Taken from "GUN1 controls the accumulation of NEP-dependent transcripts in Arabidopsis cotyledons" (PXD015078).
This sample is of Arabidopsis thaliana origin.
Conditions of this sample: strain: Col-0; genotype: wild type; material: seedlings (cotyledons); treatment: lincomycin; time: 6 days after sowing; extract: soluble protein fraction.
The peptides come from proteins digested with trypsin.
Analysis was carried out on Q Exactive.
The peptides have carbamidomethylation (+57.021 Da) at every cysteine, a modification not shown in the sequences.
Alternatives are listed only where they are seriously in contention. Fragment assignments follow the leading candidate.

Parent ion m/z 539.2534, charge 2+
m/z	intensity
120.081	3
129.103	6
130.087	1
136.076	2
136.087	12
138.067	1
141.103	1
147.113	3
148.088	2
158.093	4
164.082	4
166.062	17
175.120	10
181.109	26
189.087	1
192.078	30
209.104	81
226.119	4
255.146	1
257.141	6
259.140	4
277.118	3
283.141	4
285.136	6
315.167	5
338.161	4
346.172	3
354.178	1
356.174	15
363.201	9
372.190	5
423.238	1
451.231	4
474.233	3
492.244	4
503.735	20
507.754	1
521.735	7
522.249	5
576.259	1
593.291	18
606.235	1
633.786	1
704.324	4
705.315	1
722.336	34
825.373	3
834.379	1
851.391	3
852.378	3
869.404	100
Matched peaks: {"y(7)": 869.40, "b(2)": 209.10, "y(6)": 722.34, "a(2)": 181.11, "y(8) 2+": 503.74, "y(5)": 593.29, "b(3)": 356.17, "y(1)": 175.12, "y(3)": 363.20, "int. HF": 285.14, "int. HF-CO": 257.14, "y(2)-NH3": 259.14, "y(6)-H2O": 704.32, "y(1)-NH3": 158.09, "y(4)": 492.24, "b(3)-H2O": 338.16, "y(7)-H2O": 851.39, "y(7)-NH3": 852.38, "F immonium": 120.08, "int. FE": 277.12, "y(3)-NH3": 346.17, "y(4)-H2O": 474.23, "int. ST": 189.09, "y(6)-NH3": 705.32}
Possible sequences:
1) AHFETESTR, 99%
Elemental formula: C45H68N14O17
Monoisotopic mass: 1076.4887 Da
Share of listed intensity explained: 74%
Bond coverage: 7 of 8
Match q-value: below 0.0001
Measured neutral mass: 1076.492 Da
Residues the ladder does not order: S7-T8